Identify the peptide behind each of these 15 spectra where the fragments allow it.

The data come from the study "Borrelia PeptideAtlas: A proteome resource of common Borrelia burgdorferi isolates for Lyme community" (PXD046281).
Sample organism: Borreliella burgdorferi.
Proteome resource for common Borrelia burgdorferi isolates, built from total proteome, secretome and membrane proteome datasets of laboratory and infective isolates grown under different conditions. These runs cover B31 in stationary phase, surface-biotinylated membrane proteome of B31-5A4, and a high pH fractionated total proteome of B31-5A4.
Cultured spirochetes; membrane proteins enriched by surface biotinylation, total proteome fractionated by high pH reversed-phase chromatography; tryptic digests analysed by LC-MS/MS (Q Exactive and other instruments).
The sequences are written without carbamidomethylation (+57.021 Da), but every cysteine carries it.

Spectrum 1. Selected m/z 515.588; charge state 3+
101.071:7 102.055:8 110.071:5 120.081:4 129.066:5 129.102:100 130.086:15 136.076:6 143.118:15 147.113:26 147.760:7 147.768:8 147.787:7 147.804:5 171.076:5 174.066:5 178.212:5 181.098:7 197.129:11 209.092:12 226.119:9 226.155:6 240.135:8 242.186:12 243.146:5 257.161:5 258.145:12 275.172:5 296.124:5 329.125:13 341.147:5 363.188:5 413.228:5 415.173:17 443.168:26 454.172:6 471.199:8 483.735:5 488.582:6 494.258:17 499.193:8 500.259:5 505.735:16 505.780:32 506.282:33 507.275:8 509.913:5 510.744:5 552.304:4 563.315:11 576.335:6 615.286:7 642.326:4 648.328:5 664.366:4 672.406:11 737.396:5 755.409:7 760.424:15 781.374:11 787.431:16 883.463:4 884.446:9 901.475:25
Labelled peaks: none
Candidates, best first: none found

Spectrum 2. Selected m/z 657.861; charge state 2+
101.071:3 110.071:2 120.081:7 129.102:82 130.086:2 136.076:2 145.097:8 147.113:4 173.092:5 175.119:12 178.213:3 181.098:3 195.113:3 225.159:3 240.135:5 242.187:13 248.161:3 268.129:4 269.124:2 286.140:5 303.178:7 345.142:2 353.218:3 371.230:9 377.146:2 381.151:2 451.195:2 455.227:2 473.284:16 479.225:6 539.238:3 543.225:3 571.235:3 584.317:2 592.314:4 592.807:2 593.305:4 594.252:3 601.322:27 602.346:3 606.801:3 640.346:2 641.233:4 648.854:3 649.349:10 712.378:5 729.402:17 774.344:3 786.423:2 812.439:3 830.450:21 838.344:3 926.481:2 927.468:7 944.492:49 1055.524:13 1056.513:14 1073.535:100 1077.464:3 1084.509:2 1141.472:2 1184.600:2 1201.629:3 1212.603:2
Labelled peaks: none
Candidates, best first: not identified

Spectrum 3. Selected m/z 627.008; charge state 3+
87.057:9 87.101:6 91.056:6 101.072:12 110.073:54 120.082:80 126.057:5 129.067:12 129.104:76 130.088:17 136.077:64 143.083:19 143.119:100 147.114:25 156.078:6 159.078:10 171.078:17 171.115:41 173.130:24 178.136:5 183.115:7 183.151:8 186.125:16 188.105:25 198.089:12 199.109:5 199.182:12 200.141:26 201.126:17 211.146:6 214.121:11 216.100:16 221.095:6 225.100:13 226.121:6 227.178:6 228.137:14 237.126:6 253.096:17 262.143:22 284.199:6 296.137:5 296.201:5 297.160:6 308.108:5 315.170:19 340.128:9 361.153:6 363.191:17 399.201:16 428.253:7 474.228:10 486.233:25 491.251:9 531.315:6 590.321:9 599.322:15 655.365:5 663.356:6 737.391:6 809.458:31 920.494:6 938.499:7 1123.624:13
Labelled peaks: none
Candidates, best first: no reliable match

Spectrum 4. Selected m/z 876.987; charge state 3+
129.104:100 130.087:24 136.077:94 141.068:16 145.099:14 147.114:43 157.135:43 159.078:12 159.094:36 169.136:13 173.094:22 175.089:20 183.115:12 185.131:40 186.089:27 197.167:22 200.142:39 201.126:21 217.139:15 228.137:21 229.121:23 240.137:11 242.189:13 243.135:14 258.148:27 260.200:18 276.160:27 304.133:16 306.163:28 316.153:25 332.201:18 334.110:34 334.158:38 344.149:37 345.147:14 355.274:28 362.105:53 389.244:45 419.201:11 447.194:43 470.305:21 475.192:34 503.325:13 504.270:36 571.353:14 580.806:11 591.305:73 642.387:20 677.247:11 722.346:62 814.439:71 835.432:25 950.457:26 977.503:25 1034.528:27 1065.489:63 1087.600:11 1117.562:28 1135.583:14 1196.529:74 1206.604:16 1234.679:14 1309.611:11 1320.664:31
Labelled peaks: none
Candidates, best first: unknown

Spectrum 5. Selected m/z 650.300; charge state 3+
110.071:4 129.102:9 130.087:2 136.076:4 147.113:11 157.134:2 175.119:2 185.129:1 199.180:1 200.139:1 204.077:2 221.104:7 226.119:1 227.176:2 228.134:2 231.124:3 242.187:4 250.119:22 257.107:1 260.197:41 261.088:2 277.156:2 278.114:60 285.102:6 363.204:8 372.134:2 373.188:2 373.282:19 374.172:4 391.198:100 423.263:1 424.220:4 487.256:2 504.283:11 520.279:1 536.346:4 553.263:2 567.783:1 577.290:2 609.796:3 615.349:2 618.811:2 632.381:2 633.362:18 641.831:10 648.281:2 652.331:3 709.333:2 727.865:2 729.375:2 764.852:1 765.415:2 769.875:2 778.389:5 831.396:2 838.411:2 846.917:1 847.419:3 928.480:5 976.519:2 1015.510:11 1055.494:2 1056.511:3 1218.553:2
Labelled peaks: none
Candidates, best first: not identified

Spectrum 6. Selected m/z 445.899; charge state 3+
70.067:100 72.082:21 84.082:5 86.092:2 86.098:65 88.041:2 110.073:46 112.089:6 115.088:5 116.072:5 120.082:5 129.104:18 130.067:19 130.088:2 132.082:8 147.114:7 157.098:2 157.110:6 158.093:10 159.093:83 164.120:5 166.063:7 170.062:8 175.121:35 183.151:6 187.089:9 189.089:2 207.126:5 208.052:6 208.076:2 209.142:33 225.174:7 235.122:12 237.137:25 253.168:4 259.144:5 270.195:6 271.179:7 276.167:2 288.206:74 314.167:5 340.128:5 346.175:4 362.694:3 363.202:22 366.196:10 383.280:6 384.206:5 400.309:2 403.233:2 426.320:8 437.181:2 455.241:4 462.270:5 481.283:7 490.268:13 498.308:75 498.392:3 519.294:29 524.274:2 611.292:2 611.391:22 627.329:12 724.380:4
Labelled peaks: {"y1+ +R": 175.121, "y2+ +L": 288.206, "y4+ +S[Phospho]R": 611.292, "b5+": 627.329, "b5++": 314.167, "b6+ +P": 724.380, "b6++": 362.694, "y1-H2O+": 157.110, "y1-NH3+": 158.093, "y2-NH3+": 271.179, "y6-H3PO4++": 363.202, "y8-NH3++": 524.274, "b7-H2O++": 437.181, "P immonium": 70.067, "K-NH3 immonium": 84.082, "L/I immonium": 86.098, "D immonium": 88.041, "R-NH3 immonium": 112.089}
Candidates, best first:
- [Acetyl]-N[Deamidated]IKIDPS[Phospho]RLR at M+1 (fairly confident)
- [Acetyl]-NIKIDPS[Phospho]RLR at M+2 (doubtful)
Modified residues: acetylation on the N-terminus, deamidation on N1 and phosphorylation on S7
Backbone bonds with an ion: 4 of 9

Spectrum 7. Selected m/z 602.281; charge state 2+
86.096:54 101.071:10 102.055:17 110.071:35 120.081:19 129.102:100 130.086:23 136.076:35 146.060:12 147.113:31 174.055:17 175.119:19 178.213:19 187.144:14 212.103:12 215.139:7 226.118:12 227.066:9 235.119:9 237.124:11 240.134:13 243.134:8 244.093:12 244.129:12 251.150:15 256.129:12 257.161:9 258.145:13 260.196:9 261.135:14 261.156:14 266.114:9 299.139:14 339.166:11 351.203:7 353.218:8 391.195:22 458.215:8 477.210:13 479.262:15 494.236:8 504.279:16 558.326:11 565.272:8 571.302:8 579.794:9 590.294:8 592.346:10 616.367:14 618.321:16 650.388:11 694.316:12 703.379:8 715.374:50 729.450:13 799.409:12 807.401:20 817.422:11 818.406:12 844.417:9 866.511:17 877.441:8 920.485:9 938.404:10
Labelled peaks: {"y1+ +K": 147.113, "y2+ +N": 261.156, "y4+ +KD": 504.279, "y5+ +N": 618.321, "b2+ +KD": 244.129, "y1-H2O+": 129.102, "y1-NH3+": 130.086, "b2-H2O+": 226.118, "Y immonium": 136.076}
Candidates, best first:
- KDVY[Phospho]NKDNK (confident)
Modified residues: phosphorylation on Y4
Backbone bonds with an ion: 5 of 8

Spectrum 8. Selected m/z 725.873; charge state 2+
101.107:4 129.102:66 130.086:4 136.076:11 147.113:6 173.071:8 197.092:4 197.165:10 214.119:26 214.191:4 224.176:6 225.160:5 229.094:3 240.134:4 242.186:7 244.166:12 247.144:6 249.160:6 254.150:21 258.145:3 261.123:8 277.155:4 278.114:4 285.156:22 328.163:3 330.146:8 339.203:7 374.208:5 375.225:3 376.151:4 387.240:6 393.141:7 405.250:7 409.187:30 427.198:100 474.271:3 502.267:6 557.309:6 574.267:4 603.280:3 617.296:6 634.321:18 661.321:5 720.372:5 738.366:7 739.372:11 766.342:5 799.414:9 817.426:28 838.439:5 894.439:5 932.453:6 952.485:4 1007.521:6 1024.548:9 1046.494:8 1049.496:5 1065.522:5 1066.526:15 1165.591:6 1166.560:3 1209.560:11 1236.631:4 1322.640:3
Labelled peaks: none
Candidates, best first: no confident match

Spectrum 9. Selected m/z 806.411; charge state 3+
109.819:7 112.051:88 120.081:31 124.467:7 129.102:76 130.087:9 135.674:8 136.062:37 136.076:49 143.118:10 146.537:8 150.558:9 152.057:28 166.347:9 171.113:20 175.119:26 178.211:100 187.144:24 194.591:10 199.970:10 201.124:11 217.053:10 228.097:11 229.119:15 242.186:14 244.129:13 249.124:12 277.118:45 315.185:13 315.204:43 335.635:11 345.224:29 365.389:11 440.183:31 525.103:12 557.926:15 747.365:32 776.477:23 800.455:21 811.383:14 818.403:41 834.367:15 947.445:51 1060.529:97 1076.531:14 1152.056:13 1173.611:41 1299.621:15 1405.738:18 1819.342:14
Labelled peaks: none
Candidates, best first: unknown

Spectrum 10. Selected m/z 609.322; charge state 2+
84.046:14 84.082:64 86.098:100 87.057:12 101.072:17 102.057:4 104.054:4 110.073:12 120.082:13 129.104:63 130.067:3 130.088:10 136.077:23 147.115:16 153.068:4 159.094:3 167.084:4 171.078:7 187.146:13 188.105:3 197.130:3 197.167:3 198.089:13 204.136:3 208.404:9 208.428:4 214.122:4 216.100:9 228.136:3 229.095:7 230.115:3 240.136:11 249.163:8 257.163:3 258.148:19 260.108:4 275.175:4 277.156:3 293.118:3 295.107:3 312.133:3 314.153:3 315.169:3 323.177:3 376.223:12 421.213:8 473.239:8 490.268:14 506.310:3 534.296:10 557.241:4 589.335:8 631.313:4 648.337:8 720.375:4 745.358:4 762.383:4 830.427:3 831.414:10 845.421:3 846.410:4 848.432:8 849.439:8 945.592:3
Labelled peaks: {"y1+ +K": 147.115, "y6+": 846.410, "b2+ +KE": 258.148, "b4+ +LY": 534.296, "y1-H2O+": 129.104, "y1-NH3+": 130.088, "b2-H2O+": 240.136, "b5-NH3++": 323.177, "E-H2O immonium": 84.046, "K-NH3 immonium": 84.082, "L/I immonium": 86.098, "N immonium": 87.057, "E immonium": 102.057, "Y immonium": 136.077}
Candidates, best first:
- KELYKT[Phospho]LNK at M+1 (leaning)
- KELY[Phospho]KTLNK at M+1 (doubtful)

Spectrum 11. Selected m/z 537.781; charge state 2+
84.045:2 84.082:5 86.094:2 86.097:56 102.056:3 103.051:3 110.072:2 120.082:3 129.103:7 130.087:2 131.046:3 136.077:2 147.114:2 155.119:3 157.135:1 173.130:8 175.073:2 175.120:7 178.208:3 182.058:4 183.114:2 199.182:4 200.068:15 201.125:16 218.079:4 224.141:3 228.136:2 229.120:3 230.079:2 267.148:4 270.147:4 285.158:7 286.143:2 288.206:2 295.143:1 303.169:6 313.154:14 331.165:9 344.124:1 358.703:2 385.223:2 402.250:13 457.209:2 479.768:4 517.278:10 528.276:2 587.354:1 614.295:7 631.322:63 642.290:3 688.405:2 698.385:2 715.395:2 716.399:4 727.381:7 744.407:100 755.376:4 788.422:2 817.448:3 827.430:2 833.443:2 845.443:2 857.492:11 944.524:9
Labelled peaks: none
Candidates, best first: no reliable match

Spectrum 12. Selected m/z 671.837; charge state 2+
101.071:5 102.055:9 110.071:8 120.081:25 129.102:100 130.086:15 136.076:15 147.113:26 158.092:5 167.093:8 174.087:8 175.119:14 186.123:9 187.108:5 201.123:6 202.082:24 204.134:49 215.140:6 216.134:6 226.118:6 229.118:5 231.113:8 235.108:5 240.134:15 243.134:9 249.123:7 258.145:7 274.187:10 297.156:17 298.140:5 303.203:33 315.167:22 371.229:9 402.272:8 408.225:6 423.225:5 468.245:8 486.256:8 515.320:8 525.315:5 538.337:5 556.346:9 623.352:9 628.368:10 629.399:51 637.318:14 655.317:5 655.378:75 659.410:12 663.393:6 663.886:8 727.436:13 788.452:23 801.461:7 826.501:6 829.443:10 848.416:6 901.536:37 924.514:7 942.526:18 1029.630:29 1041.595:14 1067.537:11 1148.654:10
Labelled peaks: none
Candidates, best first: no reliable match

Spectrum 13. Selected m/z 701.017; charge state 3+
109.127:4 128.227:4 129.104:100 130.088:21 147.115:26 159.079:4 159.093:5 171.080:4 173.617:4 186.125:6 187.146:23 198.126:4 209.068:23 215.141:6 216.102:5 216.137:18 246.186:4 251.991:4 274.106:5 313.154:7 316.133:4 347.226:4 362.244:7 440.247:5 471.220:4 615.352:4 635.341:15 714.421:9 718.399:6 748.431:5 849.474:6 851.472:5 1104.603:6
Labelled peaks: none
Candidates, best first: unassigned

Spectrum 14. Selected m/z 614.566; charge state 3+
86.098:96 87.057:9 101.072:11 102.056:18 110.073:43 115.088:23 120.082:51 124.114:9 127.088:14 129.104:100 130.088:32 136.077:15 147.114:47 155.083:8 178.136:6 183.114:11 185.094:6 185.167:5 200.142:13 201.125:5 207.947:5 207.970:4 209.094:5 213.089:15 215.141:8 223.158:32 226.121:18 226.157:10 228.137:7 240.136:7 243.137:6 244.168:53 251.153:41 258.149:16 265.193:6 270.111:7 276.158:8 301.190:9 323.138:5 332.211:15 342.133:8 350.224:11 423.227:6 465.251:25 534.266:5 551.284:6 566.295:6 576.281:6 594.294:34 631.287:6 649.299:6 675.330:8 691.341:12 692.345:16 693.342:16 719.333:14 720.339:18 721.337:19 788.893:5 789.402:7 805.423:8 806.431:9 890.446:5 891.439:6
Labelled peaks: none
Candidates, best first: no reliable match

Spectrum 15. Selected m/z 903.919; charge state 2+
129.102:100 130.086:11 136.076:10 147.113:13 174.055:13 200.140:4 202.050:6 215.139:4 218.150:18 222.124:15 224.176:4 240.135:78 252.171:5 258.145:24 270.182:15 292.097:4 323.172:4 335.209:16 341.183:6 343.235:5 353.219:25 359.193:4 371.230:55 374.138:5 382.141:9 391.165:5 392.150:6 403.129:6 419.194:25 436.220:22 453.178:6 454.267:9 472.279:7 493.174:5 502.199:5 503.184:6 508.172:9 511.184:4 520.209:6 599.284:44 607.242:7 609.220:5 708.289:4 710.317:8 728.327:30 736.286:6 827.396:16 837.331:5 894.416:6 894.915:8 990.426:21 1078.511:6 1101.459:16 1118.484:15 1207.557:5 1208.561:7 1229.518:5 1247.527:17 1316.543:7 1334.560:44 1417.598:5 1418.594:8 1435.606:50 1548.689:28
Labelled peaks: none
Candidates, best first: unassigned